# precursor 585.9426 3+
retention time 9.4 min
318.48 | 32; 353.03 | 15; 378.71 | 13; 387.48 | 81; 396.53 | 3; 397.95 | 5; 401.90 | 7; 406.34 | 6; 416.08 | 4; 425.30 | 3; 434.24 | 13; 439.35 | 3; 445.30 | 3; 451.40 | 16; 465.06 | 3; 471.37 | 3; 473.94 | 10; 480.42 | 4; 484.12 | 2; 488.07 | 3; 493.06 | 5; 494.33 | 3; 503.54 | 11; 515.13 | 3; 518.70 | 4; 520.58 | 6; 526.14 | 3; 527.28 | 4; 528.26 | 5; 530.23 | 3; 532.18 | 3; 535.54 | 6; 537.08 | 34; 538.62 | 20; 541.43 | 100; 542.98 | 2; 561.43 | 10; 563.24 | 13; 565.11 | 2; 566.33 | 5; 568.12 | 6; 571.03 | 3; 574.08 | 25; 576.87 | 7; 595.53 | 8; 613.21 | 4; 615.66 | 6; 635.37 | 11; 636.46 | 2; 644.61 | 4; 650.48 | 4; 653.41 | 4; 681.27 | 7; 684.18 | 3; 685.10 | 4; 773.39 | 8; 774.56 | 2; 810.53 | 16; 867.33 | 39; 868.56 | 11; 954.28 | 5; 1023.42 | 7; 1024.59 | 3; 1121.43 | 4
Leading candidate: (tmtpro)-TC(cam)DEGSS(ph)PSK(tmtpro)
Confidence: secure
PTMs: a TMTpro tag on the N-terminus, carbamidomethylation on C2, phosphorylation on S7 and a TMTpro tag on K10
Formula: C56[13C]14H117N14[15N]4O29PS
Mass error: +0.9 ppm
Explained intensity: 33%
Bond coverage: 7 of 9
Source protein: NK-tumor recognition protein (Nktr, P30415)
Neutral mass: 1754.806 Da
Fragment annotation:
318.48 | 32 y3 2+; 353.03 | 15 y4-H3PO4 2+; 378.71 | 13 unassigned; 387.48 | 81 unassigned; 396.53 | 3 unassigned; 397.95 | 5 unassigned; 401.90 | 7 unassigned; 406.34 | 6 b1; 416.08 | 4 unassigned; 425.30 | 3 unassigned; 434.24 | 13 b5 2+ or y1-NH3; 439.35 | 3 unassigned; 445.30 | 3 y5 2+; 451.40 | 16 y1; 465.06 | 3 unassigned; 471.37 | 3 unassigned; 473.94 | 10 y6 2+; 480.42 | 4 unassigned; 484.12 | 2 unassigned; 488.07 | 3 unassigned; 493.06 | 5 unassigned; 494.33 | 3 unassigned; 503.54 | 11 unassigned; 515.13 | 3 unassigned; 518.70 | 4 unassigned; 520.58 | 6 unassigned; 526.14 | 3 unassigned; 527.28 | 4 unassigned; 528.26 | 5 unassigned; 530.23 | 3 unassigned; 532.18 | 3 unassigned; 535.54 | 6 unassigned; 537.08 | 34 unassigned; 538.62 | 20 y7 2+ or y2; 541.43 | 100 unassigned; 542.98 | 2 unassigned; 561.43 | 10 b7 2+; 563.24 | 13 unassigned; 565.11 | 2 unassigned; 566.33 | 5 b2; 568.12 | 6 unassigned; 571.03 | 3 unassigned; 574.08 | 25 unassigned; 576.87 | 7 unassigned; 595.53 | 8 unassigned; 613.21 | 4 unassigned; 615.66 | 6 unassigned; 635.37 | 11 y3; 636.46 | 2 y3 13C; 644.61 | 4 unassigned; 650.48 | 4 unassigned; 653.41 | 4 unassigned; 681.27 | 7 b3; 684.18 | 3 unassigned; 685.10 | 4 unassigned; 773.39 | 8 unassigned; 774.56 | 2 unassigned; 810.53 | 16 b4; 867.33 | 39 b5; 868.56 | 11 unassigned; 954.28 | 5 unassigned; 1023.42 | 7 b7-H3PO4; 1024.59 | 3 b7-H3PO4 13C; 1121.43 | 4 b7

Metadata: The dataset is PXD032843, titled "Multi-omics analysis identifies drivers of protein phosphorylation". Sample: Mus musculus. The peptides result from digestion with Lys-C. Fragmentation used: CID. Low-resolution MS/MS; allow 0.5 m/z on fragment masses.